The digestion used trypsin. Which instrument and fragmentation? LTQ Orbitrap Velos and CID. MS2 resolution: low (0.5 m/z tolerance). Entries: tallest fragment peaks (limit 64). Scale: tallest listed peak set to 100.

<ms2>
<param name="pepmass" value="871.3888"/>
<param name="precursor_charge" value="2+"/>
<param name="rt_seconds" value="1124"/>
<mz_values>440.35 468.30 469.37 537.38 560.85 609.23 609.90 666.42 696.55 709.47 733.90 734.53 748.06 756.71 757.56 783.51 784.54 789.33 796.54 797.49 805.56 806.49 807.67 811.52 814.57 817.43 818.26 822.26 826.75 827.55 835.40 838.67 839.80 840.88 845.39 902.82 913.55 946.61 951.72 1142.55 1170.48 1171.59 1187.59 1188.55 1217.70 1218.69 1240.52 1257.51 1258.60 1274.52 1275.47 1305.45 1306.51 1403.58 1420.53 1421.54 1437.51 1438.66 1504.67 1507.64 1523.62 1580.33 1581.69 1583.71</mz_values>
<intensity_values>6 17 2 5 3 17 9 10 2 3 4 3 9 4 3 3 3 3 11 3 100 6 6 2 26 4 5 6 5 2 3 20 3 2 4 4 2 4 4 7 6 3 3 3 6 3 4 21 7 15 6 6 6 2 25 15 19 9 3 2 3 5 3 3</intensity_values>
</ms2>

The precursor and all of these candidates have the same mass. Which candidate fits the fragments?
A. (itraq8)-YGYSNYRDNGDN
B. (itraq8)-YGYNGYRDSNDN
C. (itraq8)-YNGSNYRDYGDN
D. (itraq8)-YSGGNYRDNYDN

D: (itraq8)-YSGGNYRDNYDN.

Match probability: 99%
Assignments:
mz,ion
440.35,a1
468.30,b1
469.37,b1 M+1
609.23,b8++
666.42,b9++
748.06,b10++
783.51,b5
796.54,y6
797.49,y6 M+1
805.56,b11++
946.61,b6
1170.48,y10-NH3
1171.59,y10-NH3 M+1
1187.59,y10
1188.55,y10 M+1
1217.70,b8
1218.69,b8 M+1
1257.51,y11-NH3
1258.60,y11-NH3 M+1
1274.52,y11
1275.47,y11 M+1